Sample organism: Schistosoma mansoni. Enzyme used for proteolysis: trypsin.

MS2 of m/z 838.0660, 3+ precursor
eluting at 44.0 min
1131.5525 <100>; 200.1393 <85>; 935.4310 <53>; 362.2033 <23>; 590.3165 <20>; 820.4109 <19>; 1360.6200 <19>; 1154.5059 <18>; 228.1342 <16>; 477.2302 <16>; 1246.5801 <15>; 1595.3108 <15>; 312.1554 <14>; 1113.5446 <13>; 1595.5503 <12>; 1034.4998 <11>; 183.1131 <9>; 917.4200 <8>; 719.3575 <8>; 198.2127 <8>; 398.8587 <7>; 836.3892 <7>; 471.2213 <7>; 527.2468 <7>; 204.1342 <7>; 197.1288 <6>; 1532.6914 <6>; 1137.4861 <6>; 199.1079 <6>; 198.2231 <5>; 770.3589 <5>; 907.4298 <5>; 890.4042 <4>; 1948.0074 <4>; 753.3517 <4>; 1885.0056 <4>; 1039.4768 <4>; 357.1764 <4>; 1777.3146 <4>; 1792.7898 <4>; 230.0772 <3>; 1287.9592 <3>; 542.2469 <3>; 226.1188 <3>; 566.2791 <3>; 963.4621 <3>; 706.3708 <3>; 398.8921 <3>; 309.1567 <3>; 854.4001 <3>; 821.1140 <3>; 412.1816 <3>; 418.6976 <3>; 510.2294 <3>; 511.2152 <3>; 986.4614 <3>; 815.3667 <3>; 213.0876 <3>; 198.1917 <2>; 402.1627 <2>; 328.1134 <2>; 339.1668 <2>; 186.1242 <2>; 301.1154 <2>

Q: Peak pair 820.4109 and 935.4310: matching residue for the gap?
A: The gap comes to 115.0201. The residue that fits is aspartate (D), residue mass 115.0269.

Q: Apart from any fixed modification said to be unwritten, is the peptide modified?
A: No, none.

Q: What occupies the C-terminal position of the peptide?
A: Lysine (K)

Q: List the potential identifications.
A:
- NIPTGTNGPQTANDPVDTEIDGTGK (confidence 0.99)

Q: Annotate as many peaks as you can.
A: 1131.5525 = y11, 200.1393 = a2, 935.4310 = y9, 362.2033 = y4, 590.3165 = y6, 820.4109 = y8, 1360.6200 = y13, 228.1342 = b2, 477.2302 = y5, 1246.5801 = y12, 312.1554 = int(DPV), 1113.5446 = y11-H2O, 1034.4998 = y10, 917.4200 = y9-H2O, 719.3575 = y7, 471.2213 = int(PTGTN), 204.1342 = y2, 197.1288 = int(PV), 199.1079 = int(PT), 357.1764 = int(PTGT), 230.0772 = int(ND), 542.2469 = int(PVDTE), 226.1188 = int(PQ), 566.2791 = y11 2+, 213.0876 = int(DP), 402.1627 = int(TAND), 186.1242 = y2-H2O, 301.1154 = int(AND)

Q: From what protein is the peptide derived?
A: Importin subunit alpha (G4LY37), residues 47 to 71.

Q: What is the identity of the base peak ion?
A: Ion: y11. m/z: 1131.5525. Corresponds to the last 11 residues (PVDTEIDGTGK), charge 1+.

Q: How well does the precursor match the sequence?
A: The calculated m/z equals 838.0648; accordingly, the error equals +1.5 ppm.